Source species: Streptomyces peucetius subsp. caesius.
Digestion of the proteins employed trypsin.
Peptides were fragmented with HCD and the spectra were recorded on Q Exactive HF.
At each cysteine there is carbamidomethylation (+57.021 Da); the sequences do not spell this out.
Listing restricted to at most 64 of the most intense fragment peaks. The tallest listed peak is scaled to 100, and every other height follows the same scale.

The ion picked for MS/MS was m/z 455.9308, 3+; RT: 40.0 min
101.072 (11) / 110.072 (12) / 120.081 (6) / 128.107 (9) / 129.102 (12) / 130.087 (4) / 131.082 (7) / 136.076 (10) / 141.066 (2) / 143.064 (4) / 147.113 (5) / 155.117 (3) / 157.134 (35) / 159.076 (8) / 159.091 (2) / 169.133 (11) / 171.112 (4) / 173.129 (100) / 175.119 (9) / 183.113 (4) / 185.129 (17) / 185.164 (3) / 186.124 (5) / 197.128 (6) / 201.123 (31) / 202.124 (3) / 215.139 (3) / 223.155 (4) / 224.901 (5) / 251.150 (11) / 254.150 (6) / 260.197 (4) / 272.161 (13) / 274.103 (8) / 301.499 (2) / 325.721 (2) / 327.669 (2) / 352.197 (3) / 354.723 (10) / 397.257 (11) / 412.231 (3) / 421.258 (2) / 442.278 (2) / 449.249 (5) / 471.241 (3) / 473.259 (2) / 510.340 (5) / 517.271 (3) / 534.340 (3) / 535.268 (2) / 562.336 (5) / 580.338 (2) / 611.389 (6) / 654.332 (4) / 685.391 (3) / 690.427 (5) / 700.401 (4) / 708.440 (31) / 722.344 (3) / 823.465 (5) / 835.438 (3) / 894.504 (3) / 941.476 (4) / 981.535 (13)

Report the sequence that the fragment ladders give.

For precursor m/z 455.9308 and charge 3+: neutral mass 1364.771 Da.

Beginning at water plus a proton (19.018), read the y ions from the C-terminus:
y1 147.113: +128.095 = K
y2 260.197: +113.084 = L/I
y3 397.257: +137.060 = H
y4 510.340: +113.083 = L/I
y5 611.389: +101.049 = T
y6 708.440: +97.051 = P
y7 823.465: +115.025 = D
y8 894.504: +71.039 = A
y9 981.535: +87.031 = S
Going from the last y ion to the whole peptide (MH+): 384.24 = a gap of unknown composition

b ladder (N-terminus first), start = proton (1.007):
b2 201.123: +200.116 = possibly L/I + S, or T + V
b3 272.161: +71.038 = A

From b 272.161, y 981.535 and the neutral mass: 113.09 = L/I

What the steps support is [gap 200.116]ALSADPTLHLK; they leave the rest open. L = Leu or Ile.

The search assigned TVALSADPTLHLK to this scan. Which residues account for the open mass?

The gap of 200.116 is TV, calculated 200.116.
Calculated mass 1364.766 Da; observed 1364.771 Da.

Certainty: 99%
What each peak is: 110.07 H immonium | 129.10 y1-18 | 130.09 y1-17 | 131.08 internal SA-28 | 141.07 internal SA-18 | 147.11 y1 | 157.13 internal AL-28 | 159.08 internal SA | 171.11 internal VA | 173.13 a2 | 183.11 b2-18 | 185.13 internal AL | 197.13 internal TL-18 | 201.12 b2 | 215.14 internal TL | 223.16 internal LH-28 | 251.15 internal LH | 254.15 b3-18 | 260.20 y2 | 272.16 b3 | 274.10 internal SAD | 352.20 internal TLH | 354.72 y6^2 | 397.26 y3 | 449.25 internal PTLH | 510.34 y4 | 562.34 internal PTLHL | 611.39 y5 | 690.43 y6-18 | 708.44 y6 | 823.47 y7 | 894.50 y8 | 981.54 y9